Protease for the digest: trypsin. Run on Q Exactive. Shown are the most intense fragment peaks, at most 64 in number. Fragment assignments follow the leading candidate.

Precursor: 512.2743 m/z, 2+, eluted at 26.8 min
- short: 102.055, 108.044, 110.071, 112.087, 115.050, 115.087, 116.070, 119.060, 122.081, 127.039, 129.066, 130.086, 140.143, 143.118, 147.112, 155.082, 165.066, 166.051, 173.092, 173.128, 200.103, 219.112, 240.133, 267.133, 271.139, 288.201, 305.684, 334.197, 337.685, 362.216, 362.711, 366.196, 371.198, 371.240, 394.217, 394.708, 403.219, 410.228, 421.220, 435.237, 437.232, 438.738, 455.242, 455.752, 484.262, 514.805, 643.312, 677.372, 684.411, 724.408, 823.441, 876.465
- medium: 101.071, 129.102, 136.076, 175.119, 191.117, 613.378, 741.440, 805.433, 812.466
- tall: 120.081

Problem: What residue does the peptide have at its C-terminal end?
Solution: R, that is, arginine.

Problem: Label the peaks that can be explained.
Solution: 175.12 -> y(1), 288.20 -> y(2), 435.24 -> y(3), 677.37 -> y(4), 805.43 -> y(5), 403.22 -> y(5)^2, 876.47 -> y(6), 438.74 -> y(6)^2, 219.11 -> b(2), 371.24 -> y(3)-64, 613.38 -> y(4)-64, 394.71 -> y(5)-17^2, 812.47 -> y(6)-64, 191.12 -> a(2), 200.10 -> internal-AQ, 101.07 -> immonium Q, 112.09 -> immonium R-17, 120.08 -> immonium F

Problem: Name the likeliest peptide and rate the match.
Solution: FAQK[GG]M[Oxidation]LR (confidence 99%)

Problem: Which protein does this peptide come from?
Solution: Large ribosomal subunit protein uL30 (RPL7, P18124), residues 37 to 43.

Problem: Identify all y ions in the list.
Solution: y1, y2, y3, y4, y5 and y6.